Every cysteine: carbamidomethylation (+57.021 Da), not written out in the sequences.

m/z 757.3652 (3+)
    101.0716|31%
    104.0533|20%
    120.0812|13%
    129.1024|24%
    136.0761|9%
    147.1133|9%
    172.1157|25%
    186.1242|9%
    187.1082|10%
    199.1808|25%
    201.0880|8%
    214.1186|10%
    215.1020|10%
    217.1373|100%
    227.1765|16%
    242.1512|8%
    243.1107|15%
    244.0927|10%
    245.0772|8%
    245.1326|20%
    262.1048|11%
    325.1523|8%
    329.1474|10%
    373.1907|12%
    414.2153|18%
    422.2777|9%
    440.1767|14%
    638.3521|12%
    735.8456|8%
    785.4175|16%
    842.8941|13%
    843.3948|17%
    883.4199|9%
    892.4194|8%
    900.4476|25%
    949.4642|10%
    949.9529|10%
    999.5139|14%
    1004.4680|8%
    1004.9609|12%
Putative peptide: MIQNVDVDGNGQVDFSEFKK (confidence 99%)
Modified residues: none
Formula: C98H152N26O34S
Theoretical neutral mass: 2269.0685 Da
Matched intensity: 74%
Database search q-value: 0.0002
Observed mass: 2269.074 Da
Residues the ladder does not order: M1-I2, D6-V7, D8-Q12, S16-E17, F18-K19
Assignments:
  101.0716 imm. Q
  104.0533 imm. M
  120.0812 imm. F
  129.1024 y1-H2O
  147.1133 y1
  186.1242 internal NV-CO
  187.1082 internal VD-CO
  214.1186 internal NV
  215.1020 internal VD
  217.1373 a2
  242.1512 internal IQ
  243.1107 internal QN
  245.1326 b2
  329.1474 internal NVD
  373.1907 b3
  422.2777 y3
  638.3521 y5
  735.8456 y13++
  785.4175 y6
  842.8941 y15++
  843.3948 y15++ isotope
  883.4199 y7-NH3
  892.4194 y16++
  900.4476 y7
  949.4642 y17++
  999.5139 y8
  1004.4680 y18-H2O++
  1004.9609 y18-NH3++

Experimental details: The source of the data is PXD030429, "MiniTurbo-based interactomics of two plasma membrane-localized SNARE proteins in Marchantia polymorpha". Source species: Marchantia polymorpha. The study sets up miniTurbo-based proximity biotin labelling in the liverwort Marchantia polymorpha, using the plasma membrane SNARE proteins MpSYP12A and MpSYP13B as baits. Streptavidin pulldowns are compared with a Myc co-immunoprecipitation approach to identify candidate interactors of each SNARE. Cleaved with trypsin. The peptide ions were fragmented by HCD; the mass spectrometer was Q Exactive.